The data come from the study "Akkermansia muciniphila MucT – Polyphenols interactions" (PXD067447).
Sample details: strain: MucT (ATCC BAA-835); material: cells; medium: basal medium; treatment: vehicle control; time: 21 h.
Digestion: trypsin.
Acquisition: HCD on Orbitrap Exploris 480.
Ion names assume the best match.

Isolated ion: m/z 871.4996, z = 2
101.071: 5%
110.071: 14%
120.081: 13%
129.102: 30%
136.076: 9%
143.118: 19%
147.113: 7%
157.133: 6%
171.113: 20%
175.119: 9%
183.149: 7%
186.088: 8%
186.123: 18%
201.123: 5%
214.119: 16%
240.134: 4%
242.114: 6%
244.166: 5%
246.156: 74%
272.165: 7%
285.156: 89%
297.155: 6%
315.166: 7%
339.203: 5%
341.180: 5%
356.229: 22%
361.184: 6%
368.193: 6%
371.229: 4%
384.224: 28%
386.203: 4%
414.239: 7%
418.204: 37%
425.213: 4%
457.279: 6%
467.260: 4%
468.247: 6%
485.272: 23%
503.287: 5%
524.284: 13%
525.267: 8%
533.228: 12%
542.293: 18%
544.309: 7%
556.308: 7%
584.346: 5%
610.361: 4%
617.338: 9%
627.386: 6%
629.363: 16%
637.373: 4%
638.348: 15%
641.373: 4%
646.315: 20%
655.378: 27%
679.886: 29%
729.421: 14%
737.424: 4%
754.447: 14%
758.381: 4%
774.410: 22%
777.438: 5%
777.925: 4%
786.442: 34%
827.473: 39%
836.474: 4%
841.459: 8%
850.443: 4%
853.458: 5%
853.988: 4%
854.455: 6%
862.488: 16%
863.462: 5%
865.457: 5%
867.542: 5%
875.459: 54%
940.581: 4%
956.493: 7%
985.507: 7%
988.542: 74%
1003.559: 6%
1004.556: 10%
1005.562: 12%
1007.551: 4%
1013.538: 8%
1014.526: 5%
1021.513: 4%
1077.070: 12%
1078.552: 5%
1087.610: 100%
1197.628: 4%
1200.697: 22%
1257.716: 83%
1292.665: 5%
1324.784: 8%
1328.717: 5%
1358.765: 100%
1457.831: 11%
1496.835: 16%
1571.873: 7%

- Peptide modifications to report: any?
  Negative.

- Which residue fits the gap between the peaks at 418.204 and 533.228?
  Gap of 115.024 observed, consistent with residue mass 115.027 for aspartate (D).

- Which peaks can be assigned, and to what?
  175.119 = y1 +R | 246.156 = y2 +A | 361.184 = y3 +D | 418.204 = y4 +G | 533.228 = y5 +D | 646.315 = y6 +L | 774.410 = y7 +K | 875.459 = y8 +T | 988.542 = y9 +L | 1087.610 = y10 +V | 544.309 = y10²⁺ | 1200.697 = y11 +I | 1257.716 = y12 +G | 629.363 = y12²⁺ | 1358.765 = y13 +T | 679.886 = y13²⁺ | 1457.831 = y14 +V | 729.421 = y14²⁺ | 1571.873 = y15 +N | 786.442 = y15²⁺ | 171.113 = b2 +AV | 285.156 = b3 +N | 384.224 = b4 +V | 485.272 = b5 +T | 542.293 = b6 +G | 655.378 = b7 +I | 754.447 = b8 +V | 1324.784 = b13 | 1496.835 = b15 +GD | 777.438 = y15-H2O²⁺ | 777.925 = y15-NH3²⁺ | 467.260 = b5-H2O | 468.247 = b5-NH3 | 524.284 = b6-H2O | 525.267 = b6-NH3 | 637.373 = b7-H2O | 638.348 = b7-NH3 | 737.424 = b8-NH3 | 143.118 = a2 | 356.229 = a4 | 457.279 = a5 | 627.386 = a7 | 862.488 = p-H2O²⁺ | 186.123 = internal-VN-CO | 201.123 = internal-VT | 214.119 = internal-VN | 297.155 = internal-NVT-H2O | 315.166 = internal-NVT | 371.229 = internal-VTGI

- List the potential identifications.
  AVNVTGIVLTKLDGDAR, very high

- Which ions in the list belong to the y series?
  y1, y2, y3, y4, y5, y6, y7, y8, y9, y10, y11, y12, y13, y14 and y15.